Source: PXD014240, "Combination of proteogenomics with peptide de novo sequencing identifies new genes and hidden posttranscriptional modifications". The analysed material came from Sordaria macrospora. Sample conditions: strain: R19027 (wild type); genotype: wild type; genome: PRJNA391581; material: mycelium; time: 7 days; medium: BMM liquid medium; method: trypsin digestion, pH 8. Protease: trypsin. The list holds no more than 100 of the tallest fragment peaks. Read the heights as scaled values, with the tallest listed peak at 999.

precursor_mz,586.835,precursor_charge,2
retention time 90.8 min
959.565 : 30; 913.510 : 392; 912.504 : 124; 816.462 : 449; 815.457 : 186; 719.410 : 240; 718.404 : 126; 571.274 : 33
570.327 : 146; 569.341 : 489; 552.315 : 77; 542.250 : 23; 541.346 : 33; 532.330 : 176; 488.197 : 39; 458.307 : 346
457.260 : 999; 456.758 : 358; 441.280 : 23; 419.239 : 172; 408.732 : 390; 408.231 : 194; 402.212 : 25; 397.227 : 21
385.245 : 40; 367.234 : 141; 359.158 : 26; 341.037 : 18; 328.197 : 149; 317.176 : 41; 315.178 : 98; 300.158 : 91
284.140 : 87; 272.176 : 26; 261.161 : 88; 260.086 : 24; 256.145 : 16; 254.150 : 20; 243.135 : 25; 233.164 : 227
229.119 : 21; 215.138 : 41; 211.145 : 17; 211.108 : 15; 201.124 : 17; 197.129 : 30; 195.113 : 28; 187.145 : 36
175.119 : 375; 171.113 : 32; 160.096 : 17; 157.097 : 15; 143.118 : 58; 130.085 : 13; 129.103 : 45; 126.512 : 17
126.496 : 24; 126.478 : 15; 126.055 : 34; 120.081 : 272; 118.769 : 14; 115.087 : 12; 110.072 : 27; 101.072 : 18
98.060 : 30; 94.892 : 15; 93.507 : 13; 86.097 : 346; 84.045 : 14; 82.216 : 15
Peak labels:
y1: 175.119
y3: 419.239
y4: 532.330
y5: 718.404
y6: 815.457
y6²⁺: 408.231
y7: 912.504
y7²⁺: 456.758
b2: 261.161
y3-NH3: 402.212
a2: 233.164
internal-PWL: 397.227
immonium L/I: 86.097
immonium F: 120.081
Match: LFPPWLPFR
How sure: 0.99
Elemental formula: C62H85N13O10
Observed mass: 1171.655 Da